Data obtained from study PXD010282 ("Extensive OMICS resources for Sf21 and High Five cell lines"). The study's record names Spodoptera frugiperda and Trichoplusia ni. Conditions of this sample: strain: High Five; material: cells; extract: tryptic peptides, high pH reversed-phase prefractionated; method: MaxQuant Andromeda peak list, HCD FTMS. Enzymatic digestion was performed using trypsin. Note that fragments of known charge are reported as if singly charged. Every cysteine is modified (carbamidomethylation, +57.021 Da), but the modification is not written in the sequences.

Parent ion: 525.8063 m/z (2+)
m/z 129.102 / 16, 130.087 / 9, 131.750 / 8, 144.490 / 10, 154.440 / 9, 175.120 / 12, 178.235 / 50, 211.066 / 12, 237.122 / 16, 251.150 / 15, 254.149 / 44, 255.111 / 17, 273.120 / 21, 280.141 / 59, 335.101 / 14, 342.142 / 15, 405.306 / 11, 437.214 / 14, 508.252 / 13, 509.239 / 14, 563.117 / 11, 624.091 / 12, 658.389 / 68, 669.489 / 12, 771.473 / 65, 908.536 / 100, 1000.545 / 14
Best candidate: AAHLAALNAAK [0.90]
Modifications: none; Monoisotopic mass: 1049.5982 Da; Error: -0.1 ppm; Explained intensity: 50%; Bonds covered: 3 of 10; Residues whose order the peaks leave open: A5-K11
Peak identities:
  908.54 y9
  658.39 y7
  771.47 y8
  280.14 b3
  129.10 y1-H2O
  251.15 internal HL
  130.09 y1-NH3